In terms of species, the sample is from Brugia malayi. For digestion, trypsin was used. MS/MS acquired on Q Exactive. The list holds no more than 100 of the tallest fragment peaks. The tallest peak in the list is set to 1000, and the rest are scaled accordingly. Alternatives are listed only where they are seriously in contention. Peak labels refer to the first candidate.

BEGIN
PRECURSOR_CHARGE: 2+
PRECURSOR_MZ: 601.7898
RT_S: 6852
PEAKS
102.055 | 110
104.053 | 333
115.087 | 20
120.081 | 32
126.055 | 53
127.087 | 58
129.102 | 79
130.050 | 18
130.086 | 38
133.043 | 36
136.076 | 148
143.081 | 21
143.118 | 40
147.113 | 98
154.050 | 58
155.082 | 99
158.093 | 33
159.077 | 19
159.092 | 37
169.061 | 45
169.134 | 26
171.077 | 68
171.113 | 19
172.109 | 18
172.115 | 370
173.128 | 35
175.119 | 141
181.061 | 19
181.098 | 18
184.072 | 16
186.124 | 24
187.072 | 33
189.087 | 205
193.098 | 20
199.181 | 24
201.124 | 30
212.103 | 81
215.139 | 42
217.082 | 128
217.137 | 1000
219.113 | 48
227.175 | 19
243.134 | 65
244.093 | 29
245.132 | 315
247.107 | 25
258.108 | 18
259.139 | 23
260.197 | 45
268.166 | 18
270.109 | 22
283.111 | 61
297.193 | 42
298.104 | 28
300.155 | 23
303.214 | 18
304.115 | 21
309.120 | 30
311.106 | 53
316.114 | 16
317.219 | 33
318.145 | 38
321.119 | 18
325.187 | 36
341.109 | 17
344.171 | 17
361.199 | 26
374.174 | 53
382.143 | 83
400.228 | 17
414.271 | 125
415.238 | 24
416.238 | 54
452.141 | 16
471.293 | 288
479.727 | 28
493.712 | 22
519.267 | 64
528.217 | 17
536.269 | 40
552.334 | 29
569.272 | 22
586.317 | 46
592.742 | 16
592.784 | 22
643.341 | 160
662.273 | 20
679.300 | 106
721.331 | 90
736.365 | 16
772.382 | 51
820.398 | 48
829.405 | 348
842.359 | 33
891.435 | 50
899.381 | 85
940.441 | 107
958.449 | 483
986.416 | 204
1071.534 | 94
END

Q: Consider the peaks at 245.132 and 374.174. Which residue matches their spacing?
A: The residue mass of glutamate (E) is 129.043, which matches the gap of 129.042.

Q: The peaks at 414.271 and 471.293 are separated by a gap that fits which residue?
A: Observed difference: 57.022. Matching residue: glycine (G). Residue mass: 57.021.

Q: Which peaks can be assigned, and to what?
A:
102.06  immonium E
104.05  immonium M
127.09  internal GP-CO
129.10  y1-H2O
130.09  y1-NH3
143.12  internal GL-CO
147.11  y1
155.08  internal GP
159.08  internal EG-CO
169.06  internal EG-H2O
171.11  internal GL
187.07  internal EG
212.10  internal GPG
215.14  internal LE-CO
217.14  a2
243.13  internal LE
244.09  internal GEG
245.13  b2
260.20  y2
268.17  internal PGL
270.11  internal DGP
298.10  internal EGE-H2O
300.16  internal LEG
316.11  internal EGE
317.22  y3
325.19  internal GPGL
374.17  b3
414.27  y4
471.29  y5
479.73  y10++
536.27  y11++
586.32  y6
592.78  prec-H2O++
643.34  y7
772.38  y8
829.41  y9
940.44  y10-H2O
958.45  y10
1071.53  y11

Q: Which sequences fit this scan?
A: MLEGEGDGPGLK
Assignment confidence: near certain, 99%

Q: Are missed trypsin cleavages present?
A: None.